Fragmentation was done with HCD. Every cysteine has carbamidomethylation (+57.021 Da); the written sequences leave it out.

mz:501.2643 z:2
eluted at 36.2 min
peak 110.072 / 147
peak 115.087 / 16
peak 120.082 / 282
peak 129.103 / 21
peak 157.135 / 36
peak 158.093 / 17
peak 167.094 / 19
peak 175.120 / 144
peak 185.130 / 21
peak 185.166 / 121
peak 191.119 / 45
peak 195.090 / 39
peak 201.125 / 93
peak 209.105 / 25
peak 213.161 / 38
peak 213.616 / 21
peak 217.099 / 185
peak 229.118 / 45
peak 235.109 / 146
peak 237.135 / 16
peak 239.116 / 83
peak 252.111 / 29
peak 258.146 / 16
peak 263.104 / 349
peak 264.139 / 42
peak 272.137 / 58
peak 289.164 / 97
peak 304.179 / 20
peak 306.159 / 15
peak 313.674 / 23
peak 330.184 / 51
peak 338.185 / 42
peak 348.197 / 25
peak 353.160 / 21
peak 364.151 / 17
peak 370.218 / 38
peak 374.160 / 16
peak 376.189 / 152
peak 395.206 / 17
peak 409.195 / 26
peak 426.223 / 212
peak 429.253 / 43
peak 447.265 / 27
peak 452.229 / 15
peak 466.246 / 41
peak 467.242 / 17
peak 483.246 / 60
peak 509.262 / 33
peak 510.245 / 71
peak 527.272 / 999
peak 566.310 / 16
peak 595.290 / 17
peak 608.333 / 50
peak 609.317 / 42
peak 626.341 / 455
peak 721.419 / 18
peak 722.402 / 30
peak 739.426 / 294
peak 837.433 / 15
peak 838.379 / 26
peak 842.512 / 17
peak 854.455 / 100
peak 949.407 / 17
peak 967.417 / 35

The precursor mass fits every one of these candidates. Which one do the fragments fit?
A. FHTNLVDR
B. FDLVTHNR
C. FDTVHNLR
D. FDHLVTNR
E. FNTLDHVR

The peptide is FDLVTHNR (B).

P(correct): 99%
Annotation: 527.272 = y4, 626.341 = y5, 263.104 = b2, 739.426 = y6, 120.082 = Imm-F, 426.223 = y3, 376.189 = b3, 110.072 = Imm-H, 235.109 = a2, 175.120 = y1, 185.166 = LV-CO internal, 854.455 = y7, 289.164 = y2, 201.125 = VT internal, 239.116 = TH internal, 510.245 = y4-NH3, 272.137 = y2-NH3, 608.333 = y5-H2O, 229.118 = DL internal, 338.185 = VTH internal, 609.317 = y5-NH3, 264.139 = y4^2+, 213.161 = LV internal, 370.218 = y6^2+, 509.262 = y4-H2O, 722.402 = y6-NH3, 252.111 = HN internal, 409.195 = y3-NH3, 348.197 = a3, 313.674 = y5^2+, 353.160 = THN internal, 721.419 = y6-H2O, 158.093 = y1-NH3, 452.229 = VTHN internal, 837.433 = y7-NH3